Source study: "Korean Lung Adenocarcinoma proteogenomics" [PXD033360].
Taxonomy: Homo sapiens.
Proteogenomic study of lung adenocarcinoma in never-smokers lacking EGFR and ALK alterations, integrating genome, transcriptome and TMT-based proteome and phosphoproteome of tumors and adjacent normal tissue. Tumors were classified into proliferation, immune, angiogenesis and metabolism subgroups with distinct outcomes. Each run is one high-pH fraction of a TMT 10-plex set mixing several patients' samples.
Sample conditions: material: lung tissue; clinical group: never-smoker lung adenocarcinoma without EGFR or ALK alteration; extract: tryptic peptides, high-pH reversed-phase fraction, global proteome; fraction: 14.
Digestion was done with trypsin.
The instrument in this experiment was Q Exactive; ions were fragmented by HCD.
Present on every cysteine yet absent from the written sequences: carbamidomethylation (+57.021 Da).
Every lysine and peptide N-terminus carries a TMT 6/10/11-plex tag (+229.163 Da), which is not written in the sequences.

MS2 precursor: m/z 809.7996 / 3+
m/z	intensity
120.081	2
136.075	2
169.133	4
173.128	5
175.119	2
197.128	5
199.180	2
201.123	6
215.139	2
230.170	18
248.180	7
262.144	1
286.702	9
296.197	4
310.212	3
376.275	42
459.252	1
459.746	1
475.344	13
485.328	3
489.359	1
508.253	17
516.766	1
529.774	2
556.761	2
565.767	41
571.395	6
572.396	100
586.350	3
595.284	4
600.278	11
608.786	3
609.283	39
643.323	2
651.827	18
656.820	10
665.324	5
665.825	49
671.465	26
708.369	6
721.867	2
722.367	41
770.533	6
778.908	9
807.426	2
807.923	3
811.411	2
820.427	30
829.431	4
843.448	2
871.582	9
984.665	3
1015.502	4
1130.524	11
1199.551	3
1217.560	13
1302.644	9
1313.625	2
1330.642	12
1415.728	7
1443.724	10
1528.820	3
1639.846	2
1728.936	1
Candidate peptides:
1) RAEQEGDDSLLITVVPVK (very strong, 99%)
Chemical formula: C101[13C]8H185N25[15N]2O34; Calculated monoisotopic mass: 2426.3786 Da; Error: -0.7 ppm; Matched intensity: 87%; Taxon: Homo sapiens; Residues whose order the peaks leave open: R1-E3, Q4-E5, G6-D7
Labelled peaks: VP-CO internal (169.133) | SL-CO internal (173.128) | VP internal (197.128) | SL internal (201.123) | IT internal (215.139) | whole tag (230.170) | y3++ (286.702) | VVP internal (296.197) | y1 (376.275) | y2 (475.344) | b7++ (508.253) | b8-H2O++ (556.761) | b8++ (565.767) | y3 (572.396) | b3 (586.350) | b9-H2O++ (600.278) | b9++ (609.283) | b10-H2O++ (656.820) | b10++ (665.825) | y4 (671.465) | b11++ (722.367) | y5 (770.533) | b12++ (778.908) | b13-H2O++ (820.427) | b13++ (829.431) | b5 (843.448) | y6 (871.582) | y7 (984.665) | b7 (1015.502) | b8 (1130.524) | b9-H2O (1199.551) | b9 (1217.560) | a10 (1302.644) | b10-NH3 (1313.625) | b10 (1330.642) | a11 (1415.728) | b11 (1443.724) | b13-H2O (1639.846)